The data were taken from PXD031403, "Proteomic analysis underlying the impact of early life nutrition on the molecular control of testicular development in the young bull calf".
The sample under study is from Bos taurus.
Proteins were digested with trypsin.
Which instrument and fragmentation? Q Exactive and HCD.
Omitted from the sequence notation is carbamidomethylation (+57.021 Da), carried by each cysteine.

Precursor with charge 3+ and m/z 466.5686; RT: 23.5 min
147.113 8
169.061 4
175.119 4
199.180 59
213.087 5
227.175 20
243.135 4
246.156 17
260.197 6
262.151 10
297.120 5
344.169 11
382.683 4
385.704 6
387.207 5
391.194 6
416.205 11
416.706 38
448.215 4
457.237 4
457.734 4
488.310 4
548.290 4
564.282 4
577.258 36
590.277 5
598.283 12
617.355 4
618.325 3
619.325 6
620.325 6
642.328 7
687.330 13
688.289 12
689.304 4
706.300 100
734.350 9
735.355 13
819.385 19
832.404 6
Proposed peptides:
- KPDQEIPGAEEGK: good
Modifications: none
Chemical formula: C59H96N16O23
Error: +0.4 ppm
Matched intensity: 10%
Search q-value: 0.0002
Species: Bos taurus
Precursor neutral mass: 1396.684 Da
Labelled peaks:
y1: 147.113
y6: 590.277
y7: 687.330
y7++: 344.169
b5: 598.283
Probably co-isolated: LLEGEESR, 2+, precursor 466.74. Ions: y1 175.119, b2 227.175, y2 262.151, y3 391.194, y5 577.258, y6 706.300, y7 819.385